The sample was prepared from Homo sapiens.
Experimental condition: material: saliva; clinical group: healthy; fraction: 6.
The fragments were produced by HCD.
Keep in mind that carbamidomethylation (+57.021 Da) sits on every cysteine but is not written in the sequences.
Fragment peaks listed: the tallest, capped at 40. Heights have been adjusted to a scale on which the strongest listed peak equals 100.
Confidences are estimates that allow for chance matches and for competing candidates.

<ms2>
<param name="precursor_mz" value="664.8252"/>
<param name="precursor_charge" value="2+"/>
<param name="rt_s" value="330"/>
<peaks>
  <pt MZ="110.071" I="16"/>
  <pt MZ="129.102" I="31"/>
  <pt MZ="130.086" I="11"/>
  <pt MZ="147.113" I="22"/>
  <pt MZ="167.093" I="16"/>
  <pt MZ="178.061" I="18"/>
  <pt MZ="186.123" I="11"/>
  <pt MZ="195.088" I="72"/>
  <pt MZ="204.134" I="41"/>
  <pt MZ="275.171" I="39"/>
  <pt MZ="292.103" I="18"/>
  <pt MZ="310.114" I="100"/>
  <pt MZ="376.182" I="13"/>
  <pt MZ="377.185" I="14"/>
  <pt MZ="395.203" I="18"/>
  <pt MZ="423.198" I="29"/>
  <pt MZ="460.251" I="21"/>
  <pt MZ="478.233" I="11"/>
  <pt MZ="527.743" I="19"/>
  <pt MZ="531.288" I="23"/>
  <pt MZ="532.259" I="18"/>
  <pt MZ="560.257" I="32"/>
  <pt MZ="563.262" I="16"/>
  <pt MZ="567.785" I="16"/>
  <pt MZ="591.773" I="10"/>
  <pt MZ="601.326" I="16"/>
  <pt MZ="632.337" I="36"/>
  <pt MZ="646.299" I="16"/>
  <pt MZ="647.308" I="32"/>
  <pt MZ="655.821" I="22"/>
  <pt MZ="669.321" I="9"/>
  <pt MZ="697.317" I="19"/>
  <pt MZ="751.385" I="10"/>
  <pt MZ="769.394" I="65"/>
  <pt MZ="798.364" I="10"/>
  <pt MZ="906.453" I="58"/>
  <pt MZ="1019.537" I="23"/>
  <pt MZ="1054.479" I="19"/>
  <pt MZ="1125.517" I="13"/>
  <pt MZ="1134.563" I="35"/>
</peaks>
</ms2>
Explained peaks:
147.113,y1 +K
204.134,y2 +G
275.171,y3 +A
460.251,y5 +GQ
531.288,y6 +A
632.337,y7 +T
769.394,y8 +H
906.453,y9 +H
1019.537,y10 +I
1134.563,y11 +D
567.785,y11^2
195.088,b2 +GH
310.114,b3 +D
423.198,b4 +I
560.257,b5 +H
697.317,b6 +H
798.364,b7 +T
1054.479,b10 +AGQ
527.743,b10^2
1125.517,b11 +A
563.262,b11^2
591.773,b12^2 +G
129.102,y1-18
130.086,y1-17
186.123,y2-18
751.385,y8-18
292.103,b3-18
167.093,a2
395.203,a4
532.259,a5
669.321,a6
655.821,prec-18^2
110.071,immonium H
Proposed peptide: GHDIHHTAGQAGK, probability 0.99
Modifications: none
Calculated mass: 1327.6381 Da
Matched intensity: 88%
Bonds covered: 10 of 12
From protein: Suprabasin (SBSN, Q6UWP8)
Protein's organism: Homo sapiens